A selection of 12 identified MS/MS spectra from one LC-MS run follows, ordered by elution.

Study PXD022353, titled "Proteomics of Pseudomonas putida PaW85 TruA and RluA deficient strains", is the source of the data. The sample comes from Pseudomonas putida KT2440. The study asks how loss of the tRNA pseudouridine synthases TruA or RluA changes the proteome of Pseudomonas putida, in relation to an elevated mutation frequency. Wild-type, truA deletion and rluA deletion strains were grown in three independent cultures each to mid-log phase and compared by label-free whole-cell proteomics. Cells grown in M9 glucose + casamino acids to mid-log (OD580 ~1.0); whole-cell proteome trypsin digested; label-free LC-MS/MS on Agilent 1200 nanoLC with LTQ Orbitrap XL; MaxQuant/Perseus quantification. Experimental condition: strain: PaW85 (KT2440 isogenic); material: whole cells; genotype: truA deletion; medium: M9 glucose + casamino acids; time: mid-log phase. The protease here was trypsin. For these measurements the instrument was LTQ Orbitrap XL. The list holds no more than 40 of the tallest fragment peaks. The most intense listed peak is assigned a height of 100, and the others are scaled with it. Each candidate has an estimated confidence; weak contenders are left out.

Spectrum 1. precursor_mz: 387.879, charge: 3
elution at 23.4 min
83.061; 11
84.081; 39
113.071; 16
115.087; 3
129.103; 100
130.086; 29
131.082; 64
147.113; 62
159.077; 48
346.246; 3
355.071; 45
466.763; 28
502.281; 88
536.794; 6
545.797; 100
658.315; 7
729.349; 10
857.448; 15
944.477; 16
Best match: ASASVRDEAKK
Estimated probability: 0.99
PTMs: none
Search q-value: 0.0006
Protein: Uncharacterized protein (PP_5641, A0A140FWJ4)
Assigned peaks: 84.081 -> K-NH3 immonium | 129.103 -> y1-H2O | 130.086 -> y1-NH3 | 131.082 -> a2 | 147.113 -> y1 | 159.077 -> b2 | 346.246 -> y3 | 466.763 -> y8 2+ | 502.281 -> y9 2+ | 536.794 -> y10-H2O 2+ | 545.797 -> y10 2+

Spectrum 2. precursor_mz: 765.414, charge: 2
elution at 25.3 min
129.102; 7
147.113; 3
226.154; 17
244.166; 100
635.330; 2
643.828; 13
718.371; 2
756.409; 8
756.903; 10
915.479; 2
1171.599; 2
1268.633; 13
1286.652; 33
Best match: IAQHTHNLQKDPK
Estimated probability: 0.90
PTMs: none
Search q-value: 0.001
Protein: Heme iron utilization protein (PP_1358, Q88N58)
Assigned peaks: 129.102 -> y1-H2O | 147.113 -> y1 | 226.154 -> y2-H2O | 244.166 -> y2 | 643.828 -> b11 2+ | 756.409 -> parent-H2O 2+ | 756.903 -> parent-NH3 2+ | 915.479 -> b8 | 1286.652 -> b11

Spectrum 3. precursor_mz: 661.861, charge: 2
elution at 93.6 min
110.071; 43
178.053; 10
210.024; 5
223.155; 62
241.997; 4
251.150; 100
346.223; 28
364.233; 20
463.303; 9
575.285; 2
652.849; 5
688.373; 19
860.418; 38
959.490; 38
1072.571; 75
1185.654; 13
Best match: HLLVGDIGGTNAR
Estimated probability: 0.99
PTMs: none
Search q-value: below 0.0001
Protein: Glucokinase (glk, Q88P42)
Assigned peaks: 110.071 -> H immonium | 223.155 -> a2 | 251.150 -> b2 | 346.223 -> b3-H2O | 364.233 -> b3 | 463.303 -> b4 | 575.285 -> y6 | 652.849 -> parent-H2O 2+ | 688.373 -> y7 | 860.418 -> y9 | 959.490 -> y10 | 1072.571 -> y11 | 1185.654 -> y12

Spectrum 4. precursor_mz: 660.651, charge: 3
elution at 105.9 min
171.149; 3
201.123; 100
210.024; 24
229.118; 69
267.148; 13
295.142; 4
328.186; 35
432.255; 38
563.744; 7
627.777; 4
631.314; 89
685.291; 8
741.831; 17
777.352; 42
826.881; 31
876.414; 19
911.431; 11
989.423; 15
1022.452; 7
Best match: DIVVAIDAGHGGEDPGASGSR
Estimated probability: 0.90
PTMs: none
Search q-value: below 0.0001
Protein: N-acetylmuramoyl-L-alanine amidase AmiC (amiC, Q88DD0)
Assigned peaks: 201.123 -> a2 | 229.118 -> b2 | 328.186 -> b3 | 563.744 -> y12 2+ | 627.777 -> y14 2+ | 631.314 -> y7 | 685.291 -> y15 2+ | 741.831 -> y16 2+ | 777.352 -> y17 2+ | 826.881 -> y18 2+ | 876.414 -> y19 2+ | 989.423 -> y11

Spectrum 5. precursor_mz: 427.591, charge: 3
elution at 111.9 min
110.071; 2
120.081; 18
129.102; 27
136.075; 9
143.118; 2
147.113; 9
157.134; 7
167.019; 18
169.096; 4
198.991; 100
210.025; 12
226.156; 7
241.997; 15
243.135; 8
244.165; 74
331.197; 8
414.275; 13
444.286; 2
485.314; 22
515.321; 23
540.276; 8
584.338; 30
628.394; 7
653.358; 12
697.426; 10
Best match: NKPAELLALSPK
Estimated probability: 0.99
PTMs: none
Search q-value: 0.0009
Protein: Glutathione S-transferase family protein (PP_2023, Q88LB2)
Assigned peaks: 129.102 -> y1-H2O | 147.113 -> y1 | 226.156 -> y2-H2O | 244.165 -> y2 | 331.197 -> y3 | 444.286 -> y4 | 515.321 -> y5 | 540.276 -> b5 | 628.394 -> y6 | 653.358 -> b6

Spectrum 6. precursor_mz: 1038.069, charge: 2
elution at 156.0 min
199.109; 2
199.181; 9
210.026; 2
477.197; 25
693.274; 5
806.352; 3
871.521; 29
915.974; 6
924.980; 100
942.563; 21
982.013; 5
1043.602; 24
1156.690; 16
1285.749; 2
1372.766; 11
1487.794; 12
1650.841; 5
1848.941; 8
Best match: ILPTYDSELTAPVAESLKK
Estimated probability: 0.99
PTMs: none
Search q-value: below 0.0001
Assigned peaks: 199.109 -> PT internal | 199.181 -> a2 | 477.197 -> PTYD internal | 693.274 -> PTYDSE internal | 871.521 -> y8 | 915.974 -> y17-H2O 2+ | 924.980 -> y17 2+ | 942.563 -> y9 | 1043.602 -> y10 | 1156.690 -> y11 | 1285.749 -> y12 | 1372.766 -> y13 | 1487.794 -> y14 | 1650.841 -> y15 | 1848.941 -> y17

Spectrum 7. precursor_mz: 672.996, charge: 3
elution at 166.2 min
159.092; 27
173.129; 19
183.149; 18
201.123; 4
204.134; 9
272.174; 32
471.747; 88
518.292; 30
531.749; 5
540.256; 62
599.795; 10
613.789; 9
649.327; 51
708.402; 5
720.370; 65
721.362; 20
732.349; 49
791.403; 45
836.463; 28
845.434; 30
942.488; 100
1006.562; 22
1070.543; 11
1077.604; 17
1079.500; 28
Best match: WIHHFGVSDFAAMTNVGK
Estimated probability: 0.90
PTMs: none
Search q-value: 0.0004
Protein: Dual-specificity RNA methyltransferase RlmN (rlmN, Q88PK0)
Assigned peaks: 159.092 -> W immonium | 204.134 -> y2 | 272.174 -> a2 | 518.292 -> y5 | 540.256 -> b9 2+ | 613.789 -> b10 2+ | 649.327 -> y6 | 720.370 -> y7 | 721.362 -> b5 | 791.403 -> y8 | 1079.500 -> b9
Looks chimeric with: SLVLSHAAGIGAPLDDDLVR (3+, m/z 673.70): 201.123 -> b2 | 708.402 -> b7 | 732.349 -> y6 | 836.463 -> b9 | 845.434 -> y7 | 942.488 -> y8 | 1006.562 -> b11 | 1070.543 -> y10 | 1077.604 -> b12

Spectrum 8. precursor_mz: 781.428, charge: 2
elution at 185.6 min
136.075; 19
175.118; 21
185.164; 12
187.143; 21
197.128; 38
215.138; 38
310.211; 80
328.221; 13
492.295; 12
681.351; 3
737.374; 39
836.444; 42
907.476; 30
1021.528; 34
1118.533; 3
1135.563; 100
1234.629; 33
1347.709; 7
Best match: ITLVNNAVNMGFIR
Estimated probability: 0.99
PTMs: none
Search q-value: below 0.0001
Protein: Glycosyl transferase, group 2 family protein (PP_1793, Q88LY3)
Assigned peaks: 175.118 -> y1 | 187.143 -> a2 | 197.128 -> b2-H2O | 215.138 -> b2 | 310.211 -> b3-H2O | 328.221 -> b3 | 492.295 -> y4 | 737.374 -> y6 | 836.444 -> y7 | 907.476 -> y8 | 1021.528 -> y9 | 1118.533 -> y10-NH3 | 1135.563 -> y10 | 1234.629 -> y11 | 1347.709 -> y12

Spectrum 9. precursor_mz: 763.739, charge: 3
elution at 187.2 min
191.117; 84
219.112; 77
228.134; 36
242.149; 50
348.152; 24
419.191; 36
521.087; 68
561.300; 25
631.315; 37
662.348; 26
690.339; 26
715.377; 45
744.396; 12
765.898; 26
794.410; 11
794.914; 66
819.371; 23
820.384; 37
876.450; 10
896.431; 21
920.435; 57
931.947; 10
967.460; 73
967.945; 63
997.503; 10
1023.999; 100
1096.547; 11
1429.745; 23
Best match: FAEAINLTPSSLHFVPM[+15.9949]SALK
Estimated probability: 0.90
PTMs: oxidation on M17
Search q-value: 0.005
Protein: Sulfate adenylyltransferase subunit 1 (cysNC, Q88NA8)
Assigned peaks: 191.117 -> a2 | 219.112 -> b2 | 348.152 -> b3 | 419.191 -> b4 | 662.348 -> y6 | 715.377 -> y13 2+ | 744.396 -> y7-NH3 | 765.898 -> y14 2+ | 1429.745 -> y13

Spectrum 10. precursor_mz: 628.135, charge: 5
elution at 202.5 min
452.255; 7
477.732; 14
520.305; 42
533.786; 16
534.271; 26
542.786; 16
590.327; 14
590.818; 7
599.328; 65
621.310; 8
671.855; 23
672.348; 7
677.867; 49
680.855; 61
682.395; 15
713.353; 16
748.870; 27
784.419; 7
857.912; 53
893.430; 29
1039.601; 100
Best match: QHNQIVNHLIYPIPDPSMPFLGVHLTR
Estimated probability: 0.90
PTMs: none
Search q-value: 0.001
Protein: L-2-hydroxyglutarate oxidase (lhgO, Q88IT9)
Assigned peaks: 452.255 -> y12 3+ | 477.732 -> b8-NH3 2+ | 520.305 -> y9 2+ | 533.786 -> b9-H2O 2+ | 534.271 -> b9-NH3 2+ | 542.786 -> b9 2+ | 590.327 -> b10-H2O 2+ | 590.818 -> b10-NH3 2+ | 599.328 -> b10 2+ | 621.310 -> b5 | 671.855 -> b11-H2O 2+ | 672.348 -> b11-NH3 2+ | 677.867 -> y12 2+ | 680.855 -> b11 2+ | 682.395 -> y6 | 1039.601 -> y9

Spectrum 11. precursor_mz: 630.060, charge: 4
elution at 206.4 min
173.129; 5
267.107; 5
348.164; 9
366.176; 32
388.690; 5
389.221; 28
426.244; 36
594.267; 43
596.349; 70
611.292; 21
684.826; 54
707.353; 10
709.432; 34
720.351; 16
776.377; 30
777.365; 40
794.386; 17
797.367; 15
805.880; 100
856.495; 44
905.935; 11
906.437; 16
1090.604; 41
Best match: HEVPMLSLGNAFEEADLREFGR
Estimated probability: 0.99
PTMs: none
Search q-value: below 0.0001
Protein: DNA ligase (ligA, Q88F25)
Assigned peaks: 267.107 -> b2 | 348.164 -> b3-H2O | 366.176 -> b3 | 388.690 -> b7-H2O 2+ | 389.221 -> y6 2+ | 594.267 -> b5 | 611.292 -> y10 2+ | 684.826 -> y11 2+ | 707.353 -> b6 | 720.351 -> y12 2+ | 776.377 -> b7-H2O | 777.365 -> y13 2+ | 794.386 -> b7 | 797.367 -> y14-NH3 2+ | 805.880 -> y14 2+ | 905.935 -> y16 2+ | 906.437 -> y16 2+ isotope

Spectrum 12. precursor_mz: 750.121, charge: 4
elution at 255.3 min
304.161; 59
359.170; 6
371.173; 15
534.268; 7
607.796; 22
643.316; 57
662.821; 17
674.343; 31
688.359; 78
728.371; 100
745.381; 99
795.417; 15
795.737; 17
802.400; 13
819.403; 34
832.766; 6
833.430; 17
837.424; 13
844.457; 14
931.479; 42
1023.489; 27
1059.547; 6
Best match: LHGERDYPVFALGFAPGFGFMGLVDER
Estimated probability: 0.90
PTMs: none
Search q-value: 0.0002
Protein: Allophanate hydrolase subunit (ybgJ, Q88E90)
Assigned peaks: 304.161 -> y2 | 359.170 -> PGFG internal | 534.268 -> b9 2+ | 607.796 -> b10 2+ | 643.316 -> b11 2+ | 662.821 -> y12 2+ | 688.359 -> y6 | 728.371 -> b13 2+ | 819.403 -> y7 | 837.424 -> b15 2+ | 1023.489 -> y9